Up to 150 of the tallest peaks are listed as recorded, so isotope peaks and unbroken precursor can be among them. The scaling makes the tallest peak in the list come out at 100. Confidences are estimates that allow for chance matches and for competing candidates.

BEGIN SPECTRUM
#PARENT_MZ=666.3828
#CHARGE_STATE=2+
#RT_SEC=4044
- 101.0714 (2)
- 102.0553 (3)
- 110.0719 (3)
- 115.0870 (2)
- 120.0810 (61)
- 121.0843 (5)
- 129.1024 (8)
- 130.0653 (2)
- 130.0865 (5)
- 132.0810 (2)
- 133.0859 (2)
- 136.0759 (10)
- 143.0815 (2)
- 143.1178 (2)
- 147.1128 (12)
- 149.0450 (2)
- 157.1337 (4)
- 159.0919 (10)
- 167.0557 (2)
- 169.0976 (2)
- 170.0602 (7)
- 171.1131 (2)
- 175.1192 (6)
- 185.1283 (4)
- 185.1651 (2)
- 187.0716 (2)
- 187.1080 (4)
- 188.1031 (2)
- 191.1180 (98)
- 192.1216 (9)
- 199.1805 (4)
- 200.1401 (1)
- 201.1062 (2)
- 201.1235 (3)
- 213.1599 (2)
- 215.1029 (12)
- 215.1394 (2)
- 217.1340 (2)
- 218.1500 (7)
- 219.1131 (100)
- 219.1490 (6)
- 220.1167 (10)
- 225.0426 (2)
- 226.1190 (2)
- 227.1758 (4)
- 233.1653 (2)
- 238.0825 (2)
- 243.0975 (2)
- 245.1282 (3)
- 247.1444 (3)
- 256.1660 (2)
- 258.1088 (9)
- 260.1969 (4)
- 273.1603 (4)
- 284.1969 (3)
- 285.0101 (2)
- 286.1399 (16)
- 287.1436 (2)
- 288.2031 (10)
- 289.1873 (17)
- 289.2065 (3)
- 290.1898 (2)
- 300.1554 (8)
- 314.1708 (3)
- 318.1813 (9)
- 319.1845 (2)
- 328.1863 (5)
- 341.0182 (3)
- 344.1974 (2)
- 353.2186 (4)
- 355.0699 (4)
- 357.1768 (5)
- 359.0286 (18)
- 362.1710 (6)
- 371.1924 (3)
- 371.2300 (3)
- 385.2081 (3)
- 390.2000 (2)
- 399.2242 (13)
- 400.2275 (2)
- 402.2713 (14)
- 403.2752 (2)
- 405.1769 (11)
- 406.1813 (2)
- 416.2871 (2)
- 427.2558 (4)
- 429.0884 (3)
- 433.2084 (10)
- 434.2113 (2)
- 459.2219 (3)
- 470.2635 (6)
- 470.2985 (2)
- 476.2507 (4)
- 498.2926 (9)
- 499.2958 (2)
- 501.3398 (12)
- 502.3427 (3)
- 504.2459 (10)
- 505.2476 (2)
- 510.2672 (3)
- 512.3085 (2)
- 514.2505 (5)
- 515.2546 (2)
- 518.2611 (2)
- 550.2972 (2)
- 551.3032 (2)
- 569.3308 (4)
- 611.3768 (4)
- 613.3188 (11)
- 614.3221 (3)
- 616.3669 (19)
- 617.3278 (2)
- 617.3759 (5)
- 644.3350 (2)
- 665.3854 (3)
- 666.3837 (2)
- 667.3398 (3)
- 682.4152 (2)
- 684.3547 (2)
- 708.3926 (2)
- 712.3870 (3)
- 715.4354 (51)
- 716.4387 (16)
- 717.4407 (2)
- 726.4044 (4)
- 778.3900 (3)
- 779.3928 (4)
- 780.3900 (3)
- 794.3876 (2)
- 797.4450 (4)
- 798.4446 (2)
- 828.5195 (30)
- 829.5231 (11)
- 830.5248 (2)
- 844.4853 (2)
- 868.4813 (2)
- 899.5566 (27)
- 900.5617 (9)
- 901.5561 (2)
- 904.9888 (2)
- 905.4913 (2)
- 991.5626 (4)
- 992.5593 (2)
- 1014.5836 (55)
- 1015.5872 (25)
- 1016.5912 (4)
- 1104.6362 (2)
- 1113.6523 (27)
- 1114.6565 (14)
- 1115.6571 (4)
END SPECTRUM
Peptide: AFVDAIVDVLAAK (0.99)
Chemical formula: C62H102N14O18; Calculated mass: 1330.7497 Da; Mass error: +1.0 ppm; Share of listed intensity explained: 74%; Bonds covered: 11 of 12; Protein: tRNA N6-adenosine threonylcarbamoyltransferase (tsaD, Q0K862); Position in protein: 239-251; Neutral mass: 1330.751 Da; Residues whose order the peaks leave open: A1-F2
Annotation: 115.0870 [internal AA-28]; 120.0810 [immonium F]; 121.0843 [immonium F iso1]; 129.1024 [y1-18]; 130.0865 [y1-17]; 143.0815 [internal AA]; 147.1128 [y1]; 157.1337 [internal AI-28]; 185.1283 [internal AI]; 185.1651 [internal IV-28]; 187.0716 [internal DA]; 187.1080 [internal VD-28]; 191.1180 [a2]; 192.1216 [a2 iso1]; 200.1401 [y2-18]; 201.1235 [y2-17]; 213.1599 [internal IV]; 215.1029 [internal VD]; 218.1500 [y2]; 219.1131 [b2]; 219.1490 [internal FV-28]; 220.1167 [b2 iso1]; 247.1444 [internal FV]; 256.1660 [internal LAA]; 284.1969 [internal AIV]; 286.1399 [internal VDA]; 287.1436 [internal VDA iso1]; 289.1873 [y3]; 290.1898 [y3 iso1]; 300.1554 [internal DAI]; 314.1708 [internal VDV]; 318.1813 [b3]; 319.1845 [b3 iso1]; 328.1863 [internal IVD]; 362.1710 [internal FVD]; 399.2242 [internal VDAI]; 400.2275 [internal VDAI iso1]; 402.2713 [y4]; 403.2752 [y4 iso1]; 427.2558 [internal IVDV]; 433.2084 [b4]; 434.2113 [b4 iso1]; 476.2507 [a5]; 501.3398 [y5]; 502.3427 [y5 iso1]; 504.2459 [b5]; 505.2476 [b5 iso1]; 616.3669 [y6]; 617.3278 [b6]; 617.3759 [y6 iso1]; 666.3837 [prec^2+]; 715.4354 [y7]; 716.4387 [y7 iso1]; 717.4407 [y7 iso2]; 828.5195 [y8]; 829.5231 [y8 iso1]; 830.5248 [y8 iso2]; 899.5566 [y9]; 900.5617 [y9 iso1]; 1014.5836 [y10]; 1015.5872 [y10 iso1]; 1016.5912 [y10 iso2]; 1113.6523 [y11]; 1114.6565 [y11 iso1]; 1115.6571 [y11 iso2]

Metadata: The sample was prepared from Cupriavidus necator H16. Recorded for this sample: strain: H16 (DSM 428); genome: GCA_000009285.2; material: whole cells; setting: chemostat steady state; medium: minimal medium, ammonium limitation (fructose carbon source); dilution rate: 0.25 per hour. The peptides come from proteins digested with trypsin. For these measurements the instrument was Q Exactive HF and fragmentation was done by HCD.